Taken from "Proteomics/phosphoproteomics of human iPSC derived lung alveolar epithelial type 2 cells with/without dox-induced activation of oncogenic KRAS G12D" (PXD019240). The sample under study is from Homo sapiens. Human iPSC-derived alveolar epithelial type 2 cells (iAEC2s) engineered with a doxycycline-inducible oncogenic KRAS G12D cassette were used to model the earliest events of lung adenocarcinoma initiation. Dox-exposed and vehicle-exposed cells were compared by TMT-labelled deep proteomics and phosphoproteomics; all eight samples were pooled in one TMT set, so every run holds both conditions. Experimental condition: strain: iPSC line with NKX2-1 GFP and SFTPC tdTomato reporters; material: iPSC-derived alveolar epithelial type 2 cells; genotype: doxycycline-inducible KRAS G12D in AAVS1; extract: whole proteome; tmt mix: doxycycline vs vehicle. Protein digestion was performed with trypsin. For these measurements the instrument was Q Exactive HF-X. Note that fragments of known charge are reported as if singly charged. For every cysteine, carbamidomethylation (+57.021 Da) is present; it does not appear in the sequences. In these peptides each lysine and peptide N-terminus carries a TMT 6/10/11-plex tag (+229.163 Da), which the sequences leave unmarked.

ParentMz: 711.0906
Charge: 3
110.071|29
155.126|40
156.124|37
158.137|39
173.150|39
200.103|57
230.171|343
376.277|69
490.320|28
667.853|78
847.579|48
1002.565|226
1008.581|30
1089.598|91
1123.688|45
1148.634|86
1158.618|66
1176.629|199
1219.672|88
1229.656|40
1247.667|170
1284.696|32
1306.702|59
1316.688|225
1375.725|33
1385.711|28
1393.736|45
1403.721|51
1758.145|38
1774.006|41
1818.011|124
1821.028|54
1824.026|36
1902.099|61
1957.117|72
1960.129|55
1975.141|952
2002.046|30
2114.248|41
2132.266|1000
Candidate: YKEEFEKNK
How sure: probable, 90%
Molecular formula: C87[13C]16H163N17[15N]4O26
Theoretical neutral mass: 2130.2496 Da
Precursor mass error: +0.2 ppm
Intensity explained: 12%
Bonds covered: 4 of 8
Protein: LIM and SH3 domain protein 1 (LASP1, Q14847)
Position in protein: 86-94
Species: Homo sapiens
Fragment ions: 376.277 y1 +K; 490.320 y2 +N; 847.579 y3 +K; 1123.688 y5 +FE; 1008.581 b4; 1284.696 b6 +FE; 230.171 tag ion